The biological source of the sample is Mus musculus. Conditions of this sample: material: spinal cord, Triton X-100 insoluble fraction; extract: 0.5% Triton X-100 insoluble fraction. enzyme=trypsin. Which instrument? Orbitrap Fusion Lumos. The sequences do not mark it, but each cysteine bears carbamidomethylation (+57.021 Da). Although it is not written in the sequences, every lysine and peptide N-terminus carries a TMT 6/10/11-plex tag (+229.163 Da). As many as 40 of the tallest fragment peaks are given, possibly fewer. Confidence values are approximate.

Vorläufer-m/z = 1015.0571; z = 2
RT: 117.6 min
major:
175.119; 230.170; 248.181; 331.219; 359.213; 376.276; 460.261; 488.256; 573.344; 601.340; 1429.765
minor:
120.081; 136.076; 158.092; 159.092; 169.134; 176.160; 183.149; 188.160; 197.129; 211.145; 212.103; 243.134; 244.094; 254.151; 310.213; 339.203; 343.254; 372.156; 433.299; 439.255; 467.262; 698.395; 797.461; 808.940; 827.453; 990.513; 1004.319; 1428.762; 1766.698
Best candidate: EEIPVLEYPLQQWR, confident
Modifications: only the fixed ones
Intensity explained: 77%
Backbone bonds with an ion: 8 of 13
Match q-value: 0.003
From protein: Peroxisomal acyl-coenzyme A oxidase 3 (Acox3, Q9EPL9)
Protein positions: 342-355
Measured neutral mass: 2028.100 Da
Stretches of unproven order: L6-E7, P9-W13
Peaks accounted for: 136.076: imm(Y), 158.092: y1-NH3, 159.092: imm(W), 169.134: int PV-CO, 175.119: y1, 183.149: int IP-CO, 197.129: int PV, 211.145: int IP, 230.170: cleaved tag, 243.134: int EI, 310.213: int IPV, 331.219: a1, 339.203: int PLQ, 359.213: b1, 439.255: int EIPV, 460.261: a2, 467.262: int PLQQ, 488.256: b2, 573.344: a3, 601.340: b3, 698.395: b4, 797.461: b5, 827.453: y6, 990.513: y7, 1428.762: y11